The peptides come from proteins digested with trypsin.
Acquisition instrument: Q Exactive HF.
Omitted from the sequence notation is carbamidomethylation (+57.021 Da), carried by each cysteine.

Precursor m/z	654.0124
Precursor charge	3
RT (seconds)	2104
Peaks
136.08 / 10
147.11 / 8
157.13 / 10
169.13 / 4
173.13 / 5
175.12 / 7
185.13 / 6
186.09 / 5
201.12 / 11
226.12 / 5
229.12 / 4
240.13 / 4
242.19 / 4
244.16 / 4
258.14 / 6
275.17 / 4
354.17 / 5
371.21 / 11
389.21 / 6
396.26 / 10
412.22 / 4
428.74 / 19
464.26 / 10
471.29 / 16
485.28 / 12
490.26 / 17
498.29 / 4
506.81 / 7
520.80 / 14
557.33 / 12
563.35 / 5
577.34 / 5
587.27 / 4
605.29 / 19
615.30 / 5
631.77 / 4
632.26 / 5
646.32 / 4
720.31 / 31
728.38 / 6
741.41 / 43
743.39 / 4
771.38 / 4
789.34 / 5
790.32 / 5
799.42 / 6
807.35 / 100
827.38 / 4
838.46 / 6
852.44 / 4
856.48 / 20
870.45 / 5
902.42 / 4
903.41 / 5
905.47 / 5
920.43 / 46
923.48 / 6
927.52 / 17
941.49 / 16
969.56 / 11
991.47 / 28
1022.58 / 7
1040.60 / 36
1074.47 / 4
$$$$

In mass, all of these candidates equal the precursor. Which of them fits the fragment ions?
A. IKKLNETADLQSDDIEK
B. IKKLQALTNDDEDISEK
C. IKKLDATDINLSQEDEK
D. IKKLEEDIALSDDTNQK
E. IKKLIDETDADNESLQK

Choice D (IKKLEEDIALSDDTNQK). Series b and y, matched ions: 2 for A, 4 for B, 2 for C, 17 for D and 5 for E.

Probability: 99%
Ions assigned:
147.11 → y_1+
157.13 → IA-CO internal
173.13 → LS-CO internal
185.13 → IA internal
201.12 → LS internal
229.12 → DI internal
242.19 → b_2+
258.14 → y_2-NH3+
275.17 → y_2+
389.21 → y_3+
428.74 → b_7++
485.28 → b_8++
490.26 → y_4+
520.80 → b_9++
577.34 → b_10++
587.27 → y_5-H2O+
605.29 → y_5+
720.31 → y_6+
789.34 → y_7-H2O+
790.32 → y_7-NH3+
807.35 → y_7+
856.48 → b_7+
902.42 → y_8-H2O+
903.41 → y_8-NH3+
920.43 → y_8+
969.56 → b_8+
991.47 → y_9+
1022.58 → b_9-H2O+
1040.60 → b_9+